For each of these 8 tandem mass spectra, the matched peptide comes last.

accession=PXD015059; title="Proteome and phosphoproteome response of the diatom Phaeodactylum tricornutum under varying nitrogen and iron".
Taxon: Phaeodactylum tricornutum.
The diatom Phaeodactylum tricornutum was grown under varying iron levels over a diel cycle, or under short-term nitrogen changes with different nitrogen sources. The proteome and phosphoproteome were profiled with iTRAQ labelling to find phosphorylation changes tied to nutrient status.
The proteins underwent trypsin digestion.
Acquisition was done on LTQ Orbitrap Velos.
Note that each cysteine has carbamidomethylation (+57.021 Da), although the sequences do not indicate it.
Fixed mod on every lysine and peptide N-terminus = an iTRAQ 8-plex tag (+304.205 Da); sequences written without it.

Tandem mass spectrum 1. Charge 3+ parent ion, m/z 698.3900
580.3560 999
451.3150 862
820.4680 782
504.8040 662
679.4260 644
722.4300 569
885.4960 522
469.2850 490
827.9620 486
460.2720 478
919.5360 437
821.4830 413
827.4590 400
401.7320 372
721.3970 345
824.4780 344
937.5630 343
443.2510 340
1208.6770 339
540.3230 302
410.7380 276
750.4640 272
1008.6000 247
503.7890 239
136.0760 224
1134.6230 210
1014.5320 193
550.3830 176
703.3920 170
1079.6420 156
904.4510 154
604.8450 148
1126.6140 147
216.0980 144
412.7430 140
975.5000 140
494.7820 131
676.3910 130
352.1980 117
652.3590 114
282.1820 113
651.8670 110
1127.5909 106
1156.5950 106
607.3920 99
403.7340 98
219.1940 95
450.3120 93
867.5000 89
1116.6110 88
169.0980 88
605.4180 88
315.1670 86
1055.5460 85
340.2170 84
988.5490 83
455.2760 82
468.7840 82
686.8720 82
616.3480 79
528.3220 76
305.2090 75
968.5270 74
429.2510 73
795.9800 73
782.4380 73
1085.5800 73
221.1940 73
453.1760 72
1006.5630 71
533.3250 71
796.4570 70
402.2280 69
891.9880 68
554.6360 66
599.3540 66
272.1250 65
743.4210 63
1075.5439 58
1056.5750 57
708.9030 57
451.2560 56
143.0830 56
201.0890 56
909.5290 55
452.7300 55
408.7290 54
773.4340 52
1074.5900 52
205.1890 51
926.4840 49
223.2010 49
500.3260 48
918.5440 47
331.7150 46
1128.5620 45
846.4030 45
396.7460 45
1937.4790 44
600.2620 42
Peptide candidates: {"AFSTLIAAEYN[Deamidated]GVK": "95%"}
Assignments:
136.0760	immonium Y
272.1250	int(AAE)
305.2090	intact tag
443.2510	y5(2+)
451.3150	y1
550.3830	y2
722.4300	y4
824.4780	b5
885.4960	y5
937.5630	b6
1008.6000	b7
1014.5320	y6
1079.6420	b8
1085.5800	y7
1156.5950	y8
1208.6770	b9

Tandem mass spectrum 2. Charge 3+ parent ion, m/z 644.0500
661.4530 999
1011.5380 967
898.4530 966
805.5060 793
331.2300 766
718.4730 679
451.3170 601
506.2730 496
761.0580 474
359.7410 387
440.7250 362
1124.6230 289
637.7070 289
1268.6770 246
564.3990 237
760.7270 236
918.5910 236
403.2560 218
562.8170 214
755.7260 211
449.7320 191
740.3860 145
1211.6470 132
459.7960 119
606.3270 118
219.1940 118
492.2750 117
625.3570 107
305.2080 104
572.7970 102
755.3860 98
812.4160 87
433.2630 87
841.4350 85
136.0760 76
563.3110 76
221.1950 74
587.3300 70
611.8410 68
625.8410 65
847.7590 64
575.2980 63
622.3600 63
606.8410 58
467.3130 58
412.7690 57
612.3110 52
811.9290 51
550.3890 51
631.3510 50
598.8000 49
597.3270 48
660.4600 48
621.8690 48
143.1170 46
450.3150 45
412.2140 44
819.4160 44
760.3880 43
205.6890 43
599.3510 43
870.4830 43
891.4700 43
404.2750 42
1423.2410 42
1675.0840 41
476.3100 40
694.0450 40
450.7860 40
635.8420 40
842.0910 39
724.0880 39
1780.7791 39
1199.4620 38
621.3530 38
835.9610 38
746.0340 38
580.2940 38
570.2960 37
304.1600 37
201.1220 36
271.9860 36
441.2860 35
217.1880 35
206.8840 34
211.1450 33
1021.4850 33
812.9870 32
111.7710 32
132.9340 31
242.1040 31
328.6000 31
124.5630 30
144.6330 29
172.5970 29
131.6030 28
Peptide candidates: {"QSGYTGILSGPLK via the M+1 peak": "99%"}
Assignments:
136.0760	immonium Y
201.1220	int(LS)
211.1450	int(PL)
331.2300	y3(2+)
359.7410	y4(2+)
403.2560	y5(2+)
451.3170	y1
459.7960	y6(2+)
564.3990	y2
637.7070	p-H2O(3+)
661.4530	y3
718.4730	y4
740.3860	b4
805.5060	y5
841.4350	b5
898.4530	b6
918.5910	y6
1011.5380	b7
1124.6230	b8
1211.6470	b9
1268.6770	b10

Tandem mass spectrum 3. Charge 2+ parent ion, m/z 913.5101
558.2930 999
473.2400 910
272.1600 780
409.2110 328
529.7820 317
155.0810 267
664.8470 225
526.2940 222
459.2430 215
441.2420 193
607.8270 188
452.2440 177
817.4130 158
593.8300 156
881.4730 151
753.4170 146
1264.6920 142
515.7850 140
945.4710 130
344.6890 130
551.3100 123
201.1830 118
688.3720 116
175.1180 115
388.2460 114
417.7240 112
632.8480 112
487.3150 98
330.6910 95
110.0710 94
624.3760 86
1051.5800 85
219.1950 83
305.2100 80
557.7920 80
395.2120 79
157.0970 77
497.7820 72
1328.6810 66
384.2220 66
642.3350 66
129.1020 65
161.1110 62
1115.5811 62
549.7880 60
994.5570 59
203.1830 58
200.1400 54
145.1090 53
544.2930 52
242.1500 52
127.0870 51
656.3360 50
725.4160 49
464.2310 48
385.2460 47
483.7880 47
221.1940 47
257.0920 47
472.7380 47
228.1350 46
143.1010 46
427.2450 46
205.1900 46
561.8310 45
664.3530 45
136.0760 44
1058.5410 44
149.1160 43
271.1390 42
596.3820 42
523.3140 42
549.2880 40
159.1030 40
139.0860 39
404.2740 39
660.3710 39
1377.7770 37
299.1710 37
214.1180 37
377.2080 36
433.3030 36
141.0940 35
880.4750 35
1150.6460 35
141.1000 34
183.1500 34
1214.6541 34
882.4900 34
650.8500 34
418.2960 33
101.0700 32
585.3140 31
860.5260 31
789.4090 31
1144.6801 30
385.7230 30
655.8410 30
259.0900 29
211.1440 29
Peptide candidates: {"M[Oxidation]VHEQLGVNILPGV": "99%"}
Assignments:
101.0700	immonium Q
110.0710	immonium H
157.0970	y2-H2O
271.1390	int(GVN)
272.1600	y3
299.1710	int(QLG)
305.2100	intact tag
384.2220	int(LGVN)
385.2460	y4
452.2440	b1
487.3150	b2-CH4SO
523.3140	a2
549.2880	b7-H2O(2+)
549.7880	b7-NH3(2+)
551.3100	b2
558.2930	b7(2+)
607.8270	b8(2+)
624.3760	b3-CH4SO
655.8410	b9-H2O(2+)
656.3360	b9-NH3(2+)
660.3710	a3
664.8470	b9(2+)
688.3720	b3
753.4170	b4-CH4SO
817.4130	b4
881.4730	b5-CH4SO
945.4710	b5
994.5570	b6-CH4SO
1051.5800	b7-CH4SO
1058.5410	b6
1115.5811	b7
1150.6460	b8-CH4SO
1214.6541	b8
1264.6920	b9-CH4SO
1328.6810	b9
1377.7770	b10-CH4SO

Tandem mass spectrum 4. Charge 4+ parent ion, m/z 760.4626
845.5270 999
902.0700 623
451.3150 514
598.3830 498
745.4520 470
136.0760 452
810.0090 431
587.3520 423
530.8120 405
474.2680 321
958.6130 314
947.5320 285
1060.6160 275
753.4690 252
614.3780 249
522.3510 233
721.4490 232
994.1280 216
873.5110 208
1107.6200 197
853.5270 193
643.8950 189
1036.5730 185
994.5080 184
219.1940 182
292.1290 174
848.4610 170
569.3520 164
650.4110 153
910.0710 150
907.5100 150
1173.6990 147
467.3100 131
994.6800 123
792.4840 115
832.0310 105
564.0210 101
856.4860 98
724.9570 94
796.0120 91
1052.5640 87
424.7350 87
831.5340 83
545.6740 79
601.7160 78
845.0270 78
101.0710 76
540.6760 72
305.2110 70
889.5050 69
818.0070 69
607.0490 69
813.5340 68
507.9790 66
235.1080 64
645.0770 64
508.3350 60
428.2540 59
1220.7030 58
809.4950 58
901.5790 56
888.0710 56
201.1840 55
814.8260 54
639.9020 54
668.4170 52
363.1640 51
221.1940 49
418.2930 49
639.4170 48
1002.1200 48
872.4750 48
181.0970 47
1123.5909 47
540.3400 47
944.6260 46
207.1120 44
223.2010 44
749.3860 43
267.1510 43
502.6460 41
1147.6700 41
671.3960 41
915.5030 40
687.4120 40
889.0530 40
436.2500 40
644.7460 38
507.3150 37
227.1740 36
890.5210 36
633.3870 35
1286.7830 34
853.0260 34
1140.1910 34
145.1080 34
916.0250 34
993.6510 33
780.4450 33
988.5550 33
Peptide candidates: {"LM[Dioxidation]KPAIGIGLALLAYQFFK": "90%"}
Assignments:
101.0710	immonium Q
136.0760	immonium Y
305.2110	intact tag
363.1640	int(AYQ)
418.2930	b1
451.3150	y1
507.3150	b3(2+)
598.3830	y2
745.4520	y3
809.4950	b10-NH3(2+)
818.0070	b10(2+)
853.5270	b11(2+)
856.4860	y4-NH3
873.5110	y4
910.0710	b12(2+)
1002.1200	b14(2+)
1036.5730	y5
1107.6200	y6
1147.6700	b16(2+)
1220.7030	y7

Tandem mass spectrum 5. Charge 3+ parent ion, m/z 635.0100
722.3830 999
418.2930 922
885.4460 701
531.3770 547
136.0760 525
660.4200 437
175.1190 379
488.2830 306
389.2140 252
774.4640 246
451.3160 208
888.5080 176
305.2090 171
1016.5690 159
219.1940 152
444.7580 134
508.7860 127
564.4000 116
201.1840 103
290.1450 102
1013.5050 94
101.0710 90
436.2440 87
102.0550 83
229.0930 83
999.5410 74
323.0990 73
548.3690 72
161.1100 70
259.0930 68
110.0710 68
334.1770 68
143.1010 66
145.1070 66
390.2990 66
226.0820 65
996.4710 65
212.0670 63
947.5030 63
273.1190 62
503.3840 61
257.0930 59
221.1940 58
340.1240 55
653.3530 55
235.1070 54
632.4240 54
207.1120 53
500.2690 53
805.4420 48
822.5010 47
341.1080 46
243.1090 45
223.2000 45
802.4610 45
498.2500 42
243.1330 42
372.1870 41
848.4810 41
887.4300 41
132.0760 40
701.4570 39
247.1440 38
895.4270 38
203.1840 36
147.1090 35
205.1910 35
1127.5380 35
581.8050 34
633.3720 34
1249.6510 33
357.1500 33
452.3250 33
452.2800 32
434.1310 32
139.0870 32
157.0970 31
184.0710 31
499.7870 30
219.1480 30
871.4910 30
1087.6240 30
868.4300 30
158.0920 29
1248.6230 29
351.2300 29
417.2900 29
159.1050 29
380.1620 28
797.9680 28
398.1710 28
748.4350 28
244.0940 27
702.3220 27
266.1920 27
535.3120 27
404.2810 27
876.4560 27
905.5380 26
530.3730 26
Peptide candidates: {"LLENNQYSFVVDR via the M+2 peak": "99%"}
Assignments:
101.0710	immonium Q
102.0550	immonium E
136.0760	immonium Y
158.0920	y1-NH3
175.1190	y1
207.1120	int(SF-CO)
219.1480	int(FV-CO)
226.0820	int(EN-H2O)
229.0930	int(NN)
235.1070	int(SF)
243.1090	int(NQ)
243.1330	int(LE)
244.0940	int(EN)
247.1440	int(FV)
273.1190	y2-NH3
290.1450	y2
334.1770	int(SFV)
357.1500	int(NNQ)
372.1870	y3-NH3
380.1620	int(YSF-H2O)
389.2140	y3
390.2990	a1
398.1710	int(YSF)
418.2930	b1
488.2830	y4
498.2500	y8-H2O(2+)
503.3840	a2
531.3770	b2
632.4240	a3
660.4200	b3
722.3830	y6
774.4640	b4
871.4910	b5-NH3
885.4460	y7
888.5080	b5
996.4710	y8-NH3
999.5410	b6-NH3
1013.5050	y8
1016.5690	b6
1127.5380	y9

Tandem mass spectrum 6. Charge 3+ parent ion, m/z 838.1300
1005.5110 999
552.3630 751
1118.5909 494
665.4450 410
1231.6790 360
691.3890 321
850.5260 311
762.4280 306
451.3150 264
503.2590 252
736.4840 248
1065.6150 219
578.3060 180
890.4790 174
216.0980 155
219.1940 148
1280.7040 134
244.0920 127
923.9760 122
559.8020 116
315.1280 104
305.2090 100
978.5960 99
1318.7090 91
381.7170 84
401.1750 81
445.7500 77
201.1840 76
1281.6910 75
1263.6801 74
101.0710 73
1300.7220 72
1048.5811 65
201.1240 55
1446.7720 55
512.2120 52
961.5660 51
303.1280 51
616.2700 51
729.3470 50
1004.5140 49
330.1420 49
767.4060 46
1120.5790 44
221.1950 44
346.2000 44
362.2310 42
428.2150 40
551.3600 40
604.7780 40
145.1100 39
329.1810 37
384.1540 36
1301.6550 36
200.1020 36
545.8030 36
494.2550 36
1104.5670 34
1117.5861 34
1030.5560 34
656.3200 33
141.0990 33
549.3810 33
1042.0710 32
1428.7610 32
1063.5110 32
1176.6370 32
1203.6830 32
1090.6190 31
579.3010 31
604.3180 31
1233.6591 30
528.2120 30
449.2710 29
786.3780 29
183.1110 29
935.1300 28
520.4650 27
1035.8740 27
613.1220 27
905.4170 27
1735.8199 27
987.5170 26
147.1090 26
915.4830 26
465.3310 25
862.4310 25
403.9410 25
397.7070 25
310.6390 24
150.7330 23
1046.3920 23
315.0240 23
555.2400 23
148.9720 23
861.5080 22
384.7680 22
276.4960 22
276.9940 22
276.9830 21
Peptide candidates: {"GSELAQDILSQSQNAITK via the M+1 peak": "99%"}
Assignments:
101.0710	immonium Q
183.1110	int(LS-H2O)
200.1020	int(AQ)
201.1240	int(LS)
216.0980	int(SQ)
244.0920	int(QD)
303.1280	int(SQS)
305.2090	intact tag
315.1280	int(AQD)
329.1810	int(LSQ)
330.1420	int(SQN)
362.2310	b1
401.1750	int(SQNA)
428.2150	int(LAQD)
451.3150	y1
552.3630	y2
578.3060	b3
665.4450	y3
691.3890	b4
736.4840	y4
762.4280	b5
850.5260	y5
890.4790	b6
961.5660	y6-NH3
1005.5110	b7
1048.5811	y7-NH3
1065.6150	y7
1118.5909	b8
1176.6370	y8-NH3
1203.6830	a9
1231.6790	b9
1263.6801	y9-NH3
1280.7040	y9
1318.7090	b10
1428.7610	b11-H2O
1446.7720	b11

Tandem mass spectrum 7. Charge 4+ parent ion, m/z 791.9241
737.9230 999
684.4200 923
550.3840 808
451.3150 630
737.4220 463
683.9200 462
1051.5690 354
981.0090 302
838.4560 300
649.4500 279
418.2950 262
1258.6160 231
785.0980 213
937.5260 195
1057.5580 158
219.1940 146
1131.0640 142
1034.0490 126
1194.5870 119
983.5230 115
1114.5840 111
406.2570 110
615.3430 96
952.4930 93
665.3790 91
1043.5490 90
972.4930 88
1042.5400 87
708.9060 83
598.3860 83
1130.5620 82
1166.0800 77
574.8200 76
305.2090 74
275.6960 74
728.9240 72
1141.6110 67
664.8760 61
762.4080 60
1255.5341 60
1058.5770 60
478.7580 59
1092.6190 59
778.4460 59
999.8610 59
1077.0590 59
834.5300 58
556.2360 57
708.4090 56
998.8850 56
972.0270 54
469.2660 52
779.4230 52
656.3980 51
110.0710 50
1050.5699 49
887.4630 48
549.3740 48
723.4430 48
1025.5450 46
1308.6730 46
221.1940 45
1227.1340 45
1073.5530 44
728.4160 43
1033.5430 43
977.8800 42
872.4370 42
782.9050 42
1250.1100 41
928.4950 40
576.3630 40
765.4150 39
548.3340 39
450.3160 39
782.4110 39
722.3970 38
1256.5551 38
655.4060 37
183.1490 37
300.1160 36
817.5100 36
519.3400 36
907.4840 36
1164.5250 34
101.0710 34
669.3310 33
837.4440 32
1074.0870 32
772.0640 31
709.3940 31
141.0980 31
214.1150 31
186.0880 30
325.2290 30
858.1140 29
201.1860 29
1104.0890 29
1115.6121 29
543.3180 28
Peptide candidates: {"ITGFDVNPISIQHSMPSEAGQVVK via the M+2 peak": "85%", "ITGFDVNPISIQ[Deamidated]HSMPSEAGQVVK via the M+1 peak": "10%"}
Either deamidation, or the instrument picked a heavier isotope.
Assignments, assuming the first:
101.0710	immonium Q
110.0710	immonium H
275.6960	y2(2+)
305.2090	intact tag
325.2290	y3(2+)
418.2950	b1
451.3150	y1
519.3400	b2
550.3840	y2
576.3630	b3
649.4500	y3
817.5100	y5-NH3
834.5300	y5
838.4560	b5
907.4840	b14(2+)
937.5260	b6
1051.5690	b7

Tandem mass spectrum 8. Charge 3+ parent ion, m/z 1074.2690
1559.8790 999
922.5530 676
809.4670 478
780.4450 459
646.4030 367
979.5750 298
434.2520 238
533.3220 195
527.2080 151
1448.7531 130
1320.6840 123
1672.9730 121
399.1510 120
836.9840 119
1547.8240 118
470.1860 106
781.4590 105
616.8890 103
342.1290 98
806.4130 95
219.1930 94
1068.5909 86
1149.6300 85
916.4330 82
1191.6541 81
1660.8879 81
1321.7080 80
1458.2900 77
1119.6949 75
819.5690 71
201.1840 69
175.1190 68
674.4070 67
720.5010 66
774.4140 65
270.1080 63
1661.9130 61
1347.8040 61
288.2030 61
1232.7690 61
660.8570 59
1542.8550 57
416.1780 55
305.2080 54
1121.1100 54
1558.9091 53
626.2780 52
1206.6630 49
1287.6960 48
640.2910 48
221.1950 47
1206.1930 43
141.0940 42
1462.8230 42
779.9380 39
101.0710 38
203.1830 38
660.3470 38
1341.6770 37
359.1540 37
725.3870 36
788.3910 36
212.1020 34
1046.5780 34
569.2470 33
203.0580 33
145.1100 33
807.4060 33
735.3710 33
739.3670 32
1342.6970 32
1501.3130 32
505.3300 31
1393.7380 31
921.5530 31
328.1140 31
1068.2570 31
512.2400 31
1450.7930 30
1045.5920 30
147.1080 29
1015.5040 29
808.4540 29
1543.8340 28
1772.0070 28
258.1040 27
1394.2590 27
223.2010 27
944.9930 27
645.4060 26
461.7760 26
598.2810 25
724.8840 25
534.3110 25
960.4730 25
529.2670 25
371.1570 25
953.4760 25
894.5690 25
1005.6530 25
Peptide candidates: {"EVLYLGPDEQVIPDDINWVIKR via the M+1 peak": "99%"}
Assignments:
101.0710	immonium Q
175.1190	y1
270.1080	int(GPD)
328.1140	int(PDD)
342.1290	int(PDE)
399.1510	int(GPDE)
434.2520	b1
470.1860	int(PDEQ)
505.3300	a2
533.3220	b2
616.8890	y7(2+)
646.4030	b3
674.4070	y8(2+)
720.5010	y3
780.4450	y10(2+)
809.4670	b4
819.5690	y4
836.9840	y11(2+)
922.5530	b5
979.5750	b6
1005.6530	y5
1068.2570	p-NH3(3+)
1068.5909	p-NH3(3+) M+1
1119.6949	y6
1121.1100	y16(2+)
1149.6300	y17(2+)
1191.6541	b8
1232.7690	y7
1287.6960	y19(2+)
1320.6840	b9
1347.8040	y8
1448.7531	b10
1462.8230	y9
1542.8550	y10-NH3
1547.8240	b11
1559.8790	y10
1660.8879	b12
1672.9730	y11
1772.0070	y12